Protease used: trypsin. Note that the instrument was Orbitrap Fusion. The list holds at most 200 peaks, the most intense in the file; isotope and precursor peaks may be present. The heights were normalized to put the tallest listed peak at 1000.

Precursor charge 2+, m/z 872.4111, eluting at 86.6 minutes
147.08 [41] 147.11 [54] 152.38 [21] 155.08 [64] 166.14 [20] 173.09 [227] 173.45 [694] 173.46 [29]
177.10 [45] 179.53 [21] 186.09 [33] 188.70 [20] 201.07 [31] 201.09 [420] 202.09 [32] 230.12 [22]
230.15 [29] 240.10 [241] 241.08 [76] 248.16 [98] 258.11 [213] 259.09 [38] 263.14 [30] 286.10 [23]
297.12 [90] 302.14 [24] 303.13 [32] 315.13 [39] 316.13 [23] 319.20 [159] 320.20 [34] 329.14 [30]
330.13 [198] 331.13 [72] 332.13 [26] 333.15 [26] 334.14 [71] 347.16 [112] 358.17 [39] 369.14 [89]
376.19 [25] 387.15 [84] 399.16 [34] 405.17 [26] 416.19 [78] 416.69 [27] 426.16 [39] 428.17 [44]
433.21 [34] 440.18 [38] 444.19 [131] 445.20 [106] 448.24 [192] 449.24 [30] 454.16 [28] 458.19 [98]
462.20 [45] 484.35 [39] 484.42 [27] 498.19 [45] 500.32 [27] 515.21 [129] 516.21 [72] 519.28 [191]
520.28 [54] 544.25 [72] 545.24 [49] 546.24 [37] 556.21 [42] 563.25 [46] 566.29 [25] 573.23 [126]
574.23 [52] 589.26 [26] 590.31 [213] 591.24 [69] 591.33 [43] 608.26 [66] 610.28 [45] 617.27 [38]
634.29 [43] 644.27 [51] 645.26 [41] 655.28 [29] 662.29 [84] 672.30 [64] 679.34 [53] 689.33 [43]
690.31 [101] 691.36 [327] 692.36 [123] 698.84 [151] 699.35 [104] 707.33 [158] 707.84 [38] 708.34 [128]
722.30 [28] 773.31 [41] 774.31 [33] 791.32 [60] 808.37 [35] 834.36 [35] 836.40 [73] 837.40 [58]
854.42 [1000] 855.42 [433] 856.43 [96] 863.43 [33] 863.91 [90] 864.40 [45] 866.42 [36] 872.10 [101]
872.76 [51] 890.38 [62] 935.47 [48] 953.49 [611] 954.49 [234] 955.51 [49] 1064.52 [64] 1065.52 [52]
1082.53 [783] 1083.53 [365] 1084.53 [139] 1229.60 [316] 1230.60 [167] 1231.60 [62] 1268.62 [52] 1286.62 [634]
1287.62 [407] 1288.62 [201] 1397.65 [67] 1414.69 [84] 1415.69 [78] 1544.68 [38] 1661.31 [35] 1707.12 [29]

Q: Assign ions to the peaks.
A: 147.11 y1+, 173.09 a2+, 186.09 int(QG), 201.09 b2+, 202.09 b2+ isotope, 230.15 y2-H2O+, 240.10 int(EQ-H2O), 241.08 int(EE-H2O), 248.16 y2+, 258.11 int(EQ), 259.09 int(EE), 263.14 int(VY), 297.12 int(EQG-H2O), 302.14 a3+, 315.13 int(EQG), 316.13 int(GFE-H2O), 319.20 y3+, 320.20 y3+ isotope, 330.13 b3+, 333.15 int(QGF), 334.14 int(GFE), 376.19 int(FEV), 433.21 int(GFEV), 440.18 b4-H2O+, 448.24 y4+, 449.24 y4+ isotope, 458.19 b4+, 462.20 int(EQGF), 515.21 b5+, 519.28 y5+, 520.28 y5+ isotope, 590.31 y6+, 645.26 b6-NH3+, 691.36 y7+, 692.36 y7+ isotope, 698.84 y13-H2O++, 773.31 b7-H2O+, 774.31 b7-H2O+ isotope, 791.32 b7+, 854.42 y8+, 855.42 y8+ isotope, 856.43 y8+ 2nd isotope, 953.49 y9+, 954.49 y9+ isotope, 1064.52 y10-H2O+, 1065.52 y10-H2O+ isotope, 1082.53 y10+, 1083.53 y10+ isotope, 1084.53 y10+ 2nd isotope, 1229.60 y11+, 1230.60 y11+ isotope, 1231.60 y11+ 2nd isotope, 1268.62 y12-H2O+, 1286.62 y12+, 1287.62 y12+ isotope, 1288.62 y12+ 2nd isotope, 1397.65 y13-NH3+, 1414.69 y13+, 1415.69 y13+ isotope

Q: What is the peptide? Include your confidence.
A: AEEQGFEVYTAAEATK
Probability: 99%

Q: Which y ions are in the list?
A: y1, y2, y3, y4, y5, y6, y7, y8, y9, y10, y11, y12 and y13.

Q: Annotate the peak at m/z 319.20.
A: The signal at m/z 319.20 corresponds to y3+, namely the last 3 residues (ATK), charge 1+.